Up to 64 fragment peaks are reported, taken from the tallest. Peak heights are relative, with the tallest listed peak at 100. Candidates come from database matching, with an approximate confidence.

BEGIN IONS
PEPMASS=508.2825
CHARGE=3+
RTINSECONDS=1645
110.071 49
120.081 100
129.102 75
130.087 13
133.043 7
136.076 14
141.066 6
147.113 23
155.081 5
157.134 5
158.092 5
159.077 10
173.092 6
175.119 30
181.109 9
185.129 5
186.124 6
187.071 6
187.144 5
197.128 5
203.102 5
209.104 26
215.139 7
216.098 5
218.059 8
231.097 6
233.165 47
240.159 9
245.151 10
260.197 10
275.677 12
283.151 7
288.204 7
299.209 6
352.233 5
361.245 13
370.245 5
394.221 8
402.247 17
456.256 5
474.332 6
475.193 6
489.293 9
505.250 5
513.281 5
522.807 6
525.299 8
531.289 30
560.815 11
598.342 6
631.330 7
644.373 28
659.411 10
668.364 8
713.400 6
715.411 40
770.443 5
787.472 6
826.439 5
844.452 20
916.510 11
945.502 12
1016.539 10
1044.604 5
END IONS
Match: HAGKIATEALENIR [almost certain]
PTMs: none | Formula: C65H111N21O21 | Mass error: -0.4 ppm | Precursor neutral mass: 1521.826 Da | Order not shown by the fragments: H1-A2, G3-K4
Peaks accounted for: 175.119 y1 | 288.204 y2 | 402.247 y3 | 531.289 y4 | 644.373 y5 | 715.411 y6 | 844.452 y7 | 945.502 y8 | 1016.539 y9 | 209.104 b2 | 394.221 b4 | 158.092 y1-NH3 | 513.281 y4-H2O | 826.439 y7-H2O | 489.293 b5-H2O | 245.151 b5-H2O^2 | 181.109 a2 | 299.209 internal GKI | 370.245 internal AGKI | 110.071 immonium H

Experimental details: Experimental condition: run type: standard. Fragmentation by HCD. Sample: chemically synthesised peptides.